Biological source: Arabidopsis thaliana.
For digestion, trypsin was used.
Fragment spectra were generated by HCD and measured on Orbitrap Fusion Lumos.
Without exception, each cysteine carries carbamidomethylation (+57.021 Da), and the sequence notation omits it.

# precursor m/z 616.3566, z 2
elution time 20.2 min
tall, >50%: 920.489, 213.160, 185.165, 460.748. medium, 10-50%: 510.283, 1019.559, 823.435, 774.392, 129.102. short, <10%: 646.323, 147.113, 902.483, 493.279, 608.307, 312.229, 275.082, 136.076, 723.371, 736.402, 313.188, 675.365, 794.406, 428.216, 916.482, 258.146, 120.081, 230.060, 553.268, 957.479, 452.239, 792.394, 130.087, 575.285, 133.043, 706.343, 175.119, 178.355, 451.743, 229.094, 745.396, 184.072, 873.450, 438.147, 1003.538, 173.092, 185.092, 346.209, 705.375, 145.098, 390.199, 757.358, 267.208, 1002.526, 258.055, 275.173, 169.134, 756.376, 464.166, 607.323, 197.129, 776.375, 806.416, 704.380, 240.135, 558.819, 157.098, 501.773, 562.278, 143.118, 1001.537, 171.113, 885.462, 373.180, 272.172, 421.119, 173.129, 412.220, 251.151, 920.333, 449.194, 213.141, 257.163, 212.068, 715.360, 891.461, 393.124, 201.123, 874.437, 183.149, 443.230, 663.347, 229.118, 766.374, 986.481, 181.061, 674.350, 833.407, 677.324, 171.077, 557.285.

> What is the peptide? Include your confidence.
VIVPSKDFAQK
How sure: 99%
Other candidates: none close

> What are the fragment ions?
y1 at 147.113, y2 at 275.173, y3 at 346.209, y4 at 493.279, y5 at 608.307, y6 at 736.402, y7 at 823.435, y7^2+ at 412.220, y8 at 920.489, y8^2+ at 460.748, y9 at 1019.559, y9^2+ at 510.283, b2 at 213.160, b3 at 312.229, y1-H2O at 129.102, y1-NH3 at 130.087, y2-H2O at 257.163, y2-NH3 at 258.146, y8-H2O at 902.483, y8-H2O^2+ at 451.743, y8-NH3^2+ at 452.239, y9-H2O at 1001.537, y9-NH3 at 1002.526, y9-NH3^2+ at 501.773, a2 at 185.165, internal-PS-CO at 157.098, internal-VP-CO at 169.134, internal-PS at 185.092, internal-VP at 197.129, internal-PSK at 313.188, internal-PSKD at 428.216, internal-PSKDF at 575.285, internal-PSKDFA at 646.323, immonium F at 120.081
Further peaks fit a co-eluting peptide: NNTQVLINCR (2+, m/z 616.31): y1 at 175.119, b2 at 229.094, y3 at 449.194, y4 at 562.278, y5 at 675.365, y8 at 1003.538